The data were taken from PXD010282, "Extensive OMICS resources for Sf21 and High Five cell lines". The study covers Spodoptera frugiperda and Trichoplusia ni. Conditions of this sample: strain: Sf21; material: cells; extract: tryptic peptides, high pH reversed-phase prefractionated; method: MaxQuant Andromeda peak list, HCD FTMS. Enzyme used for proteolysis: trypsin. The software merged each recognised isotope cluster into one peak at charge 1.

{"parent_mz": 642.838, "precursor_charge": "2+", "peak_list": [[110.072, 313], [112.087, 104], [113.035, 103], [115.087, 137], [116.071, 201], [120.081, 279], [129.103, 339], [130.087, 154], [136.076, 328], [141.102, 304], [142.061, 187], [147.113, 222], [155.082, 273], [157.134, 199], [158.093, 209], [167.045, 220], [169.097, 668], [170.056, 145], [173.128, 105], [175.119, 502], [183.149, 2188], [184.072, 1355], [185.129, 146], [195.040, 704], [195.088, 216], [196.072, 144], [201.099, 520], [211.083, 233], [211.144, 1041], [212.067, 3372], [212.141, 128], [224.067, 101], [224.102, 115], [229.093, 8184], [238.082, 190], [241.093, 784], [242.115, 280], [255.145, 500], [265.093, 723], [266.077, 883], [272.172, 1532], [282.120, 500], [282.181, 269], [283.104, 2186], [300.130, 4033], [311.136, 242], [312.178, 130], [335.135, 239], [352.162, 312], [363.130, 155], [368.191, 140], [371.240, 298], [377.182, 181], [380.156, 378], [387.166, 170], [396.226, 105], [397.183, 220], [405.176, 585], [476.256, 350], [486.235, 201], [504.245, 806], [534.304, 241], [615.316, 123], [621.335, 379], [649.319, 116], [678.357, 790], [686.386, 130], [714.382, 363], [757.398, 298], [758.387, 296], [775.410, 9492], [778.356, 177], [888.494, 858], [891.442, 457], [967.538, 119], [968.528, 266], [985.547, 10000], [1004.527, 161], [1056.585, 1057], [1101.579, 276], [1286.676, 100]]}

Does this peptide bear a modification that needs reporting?
The answer is no.

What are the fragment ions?
112.087: immonium R-NH3; 136.076: immonium Y; 141.102: internal-AP-CO; 155.082: internal-PG; 158.093: y1-NH3; 169.097: internal-AP; 175.119: y1; 183.149: internal-PL-CO; 201.099: a2; 211.083: b2-H2O; 211.144: internal-PL; 212.067: b2-NH3; 224.102: internal-PGS-H2O; 229.093: b2; 242.115: internal-PGS; 255.145: y2-NH3; 272.172: y2; 282.120: b3-H2O; 282.181: internal-APL; 283.104: b3-NH3; 300.130: b3; 371.240: y3; 380.156: b4-NH3; 396.226: internal-NAPL; 397.183: b4; 405.176: internal-PGSY; 504.245: internal-PGSYV; 534.304: y4; 615.316: internal-PLPGSY; 621.335: y5; 678.357: y6; 757.398: y7-H2O; 758.387: y7-NH3; 775.410: y7; 888.494: y8; 967.538: y9-H2O; 968.528: y9-NH3; 985.547: y9; 1056.585: y10

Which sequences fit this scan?
NNAPLPGSYVPR
Estimated probability: 0.99

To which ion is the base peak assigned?
The annotation at m/z 985.547 is y9, which stands for the last 9 residues (PLPGSYVPR), charge 1+.